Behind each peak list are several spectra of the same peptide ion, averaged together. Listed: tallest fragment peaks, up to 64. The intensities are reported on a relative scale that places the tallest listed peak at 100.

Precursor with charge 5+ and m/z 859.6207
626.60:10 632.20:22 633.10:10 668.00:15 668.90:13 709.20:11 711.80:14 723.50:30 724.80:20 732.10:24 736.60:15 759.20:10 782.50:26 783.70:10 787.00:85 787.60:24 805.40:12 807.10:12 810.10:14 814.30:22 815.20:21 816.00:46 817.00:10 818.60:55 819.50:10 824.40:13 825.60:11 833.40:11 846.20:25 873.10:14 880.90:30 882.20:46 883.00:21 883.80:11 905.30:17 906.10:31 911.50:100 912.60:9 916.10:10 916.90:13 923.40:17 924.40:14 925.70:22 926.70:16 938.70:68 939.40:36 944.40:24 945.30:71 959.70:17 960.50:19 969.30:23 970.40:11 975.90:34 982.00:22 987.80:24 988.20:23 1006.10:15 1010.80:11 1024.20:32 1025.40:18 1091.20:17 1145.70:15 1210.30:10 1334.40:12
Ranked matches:
* DNEAAHEGVTPAAAQTQASSPEQKPETTPEPVVKPAADAEPK (90%)
PTMs: none
Calculated monoisotopic mass: 4293.0673 Da
Matched intensity: 34%
Bonds covered: 10 of 41
Protein: Sec-independent protein translocase protein TatB (tatB, P69425)
Order not shown by the fragments: D1-G8, P11-A14, Q17-A18, P21-K24, P25-K42
Peak identities:
* 938.70 = y18(2+)
* 787.00 = y22(3+)
* 816.00 = y23(3+) +S
* 911.50 = y26(3+) +QAS
* 824.40 = b8
* 923.40 = b9 +V
* 1024.20 = b10 +T
* 668.00 = b14(2+)
* 732.10 = b15(2+) +Q
* 782.50 = b16(2+) +T
* 882.20 = b18(2+) +QA
* 925.70 = b19(2+) +S
* 1210.30 = b24(2+)

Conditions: Organism of origin: Escherichia coli. Fragmentation = CID. Fragments were measured at unit resolution, so match them within 0.5 m/z.